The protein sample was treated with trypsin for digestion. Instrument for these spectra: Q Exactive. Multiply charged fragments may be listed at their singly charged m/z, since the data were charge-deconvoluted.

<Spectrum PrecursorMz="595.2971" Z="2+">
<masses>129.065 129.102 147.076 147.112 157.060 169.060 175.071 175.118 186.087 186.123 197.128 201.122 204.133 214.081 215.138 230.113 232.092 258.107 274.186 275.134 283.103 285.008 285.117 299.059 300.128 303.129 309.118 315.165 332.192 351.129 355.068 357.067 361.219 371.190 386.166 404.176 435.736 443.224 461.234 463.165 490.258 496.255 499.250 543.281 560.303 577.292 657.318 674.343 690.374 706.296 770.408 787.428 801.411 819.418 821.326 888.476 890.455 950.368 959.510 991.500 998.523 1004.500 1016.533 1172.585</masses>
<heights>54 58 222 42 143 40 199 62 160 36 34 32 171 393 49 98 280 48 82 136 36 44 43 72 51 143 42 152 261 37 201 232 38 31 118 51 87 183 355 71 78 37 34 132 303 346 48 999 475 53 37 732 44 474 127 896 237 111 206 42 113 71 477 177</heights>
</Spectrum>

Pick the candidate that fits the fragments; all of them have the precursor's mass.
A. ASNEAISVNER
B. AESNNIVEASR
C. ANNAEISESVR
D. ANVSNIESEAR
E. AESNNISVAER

Pick C, ANNAEISESVR. Count the b and y ions that match: 1 for A, 1 for B, 11 for C, 3 for D and 1 for E.

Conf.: 90%
Peak identities:
mz,ion
169.060,b2-NH3
175.118,y1
186.087,b2
274.186,y2
283.103,b3-NH3
300.128,b3
361.219,y3
490.258,y4
577.292,y5
690.374,y6
801.411,y7-H2O
819.418,y7
890.455,y8
1004.500,y9